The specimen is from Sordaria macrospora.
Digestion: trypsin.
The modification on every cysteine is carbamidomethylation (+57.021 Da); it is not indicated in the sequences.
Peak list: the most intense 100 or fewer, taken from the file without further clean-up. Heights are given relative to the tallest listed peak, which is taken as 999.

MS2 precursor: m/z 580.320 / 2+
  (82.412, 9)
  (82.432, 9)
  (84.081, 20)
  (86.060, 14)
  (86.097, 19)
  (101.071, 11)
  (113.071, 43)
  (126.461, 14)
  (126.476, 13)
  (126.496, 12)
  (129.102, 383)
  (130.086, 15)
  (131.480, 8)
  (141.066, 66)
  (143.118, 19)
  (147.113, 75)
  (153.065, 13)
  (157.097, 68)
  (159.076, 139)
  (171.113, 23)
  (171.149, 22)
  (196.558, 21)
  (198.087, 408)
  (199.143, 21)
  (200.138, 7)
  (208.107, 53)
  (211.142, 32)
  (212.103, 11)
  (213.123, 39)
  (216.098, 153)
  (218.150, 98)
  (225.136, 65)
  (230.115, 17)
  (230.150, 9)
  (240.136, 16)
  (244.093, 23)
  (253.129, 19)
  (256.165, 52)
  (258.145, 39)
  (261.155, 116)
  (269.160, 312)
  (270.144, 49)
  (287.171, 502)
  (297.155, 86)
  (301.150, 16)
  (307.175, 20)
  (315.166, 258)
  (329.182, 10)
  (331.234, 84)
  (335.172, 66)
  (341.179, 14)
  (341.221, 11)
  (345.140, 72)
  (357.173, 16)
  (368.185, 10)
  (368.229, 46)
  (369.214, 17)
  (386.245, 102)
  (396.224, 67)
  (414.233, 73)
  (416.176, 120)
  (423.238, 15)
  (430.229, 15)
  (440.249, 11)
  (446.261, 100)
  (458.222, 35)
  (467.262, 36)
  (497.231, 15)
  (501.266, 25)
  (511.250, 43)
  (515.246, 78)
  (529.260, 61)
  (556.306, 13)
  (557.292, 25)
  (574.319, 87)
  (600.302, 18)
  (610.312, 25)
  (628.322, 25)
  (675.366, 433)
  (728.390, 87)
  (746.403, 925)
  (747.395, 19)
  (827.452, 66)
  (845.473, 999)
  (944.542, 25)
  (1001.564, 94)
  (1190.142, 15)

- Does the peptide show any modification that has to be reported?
  None.

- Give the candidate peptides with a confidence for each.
  GTGVVATQDIAK (confidence 0.99)

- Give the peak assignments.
    845.473 y8+
  746.403 y7+
  287.171 a4+
  675.366 y6+
  198.087 b3-H2O+
  129.102 y1-H2O+
  315.166 b4+
  216.098 b3+
  159.076 b2+
  416.176 internal ATQD
  446.261 y4+
  218.150 y2+
  1001.564 y10+
  728.390 y7-H2O+
  574.319 y5+
  297.155 b4-H2O+
  331.234 y3+
  147.113 y1+
  414.233 b5+
  345.140 internal TQD
  157.097 internal GV
  396.224 b5-H2O+
  141.066 b2-H2O+
  256.165 internal GVV
  258.145 internal TGV
  467.262 b6-H2O+
  458.222 internal TQDI
  944.542 y9+
  557.292 y5-NH3+
  171.113 internal VA
  244.093 internal QD
  171.149 internal VV-CO
  199.143 internal VV
  84.081 imm. K-NH3
  143.118 internal VA-CO
  86.097 imm. L/I
  230.115 internal TQ
  301.150 internal ATQ
  240.136 internal TGV-H2O
  423.238 y8++
  130.086 y1-NH3+
  556.306 y5-H2O+
  101.071 imm. Q
  212.103 internal TQ-H2O
  329.182 y6-H2O++
  200.138 y2-H2O+

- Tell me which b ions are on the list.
  b2, b3, b4 and b5.

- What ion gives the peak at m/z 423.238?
  mz=423.238; ion=y8++; description=the last 8 residues (VATQDIAK), charge 2+

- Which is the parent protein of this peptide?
  SET domain-containing protein (SMACR_08199, A0A8S8ZP03), residues 19 to 30.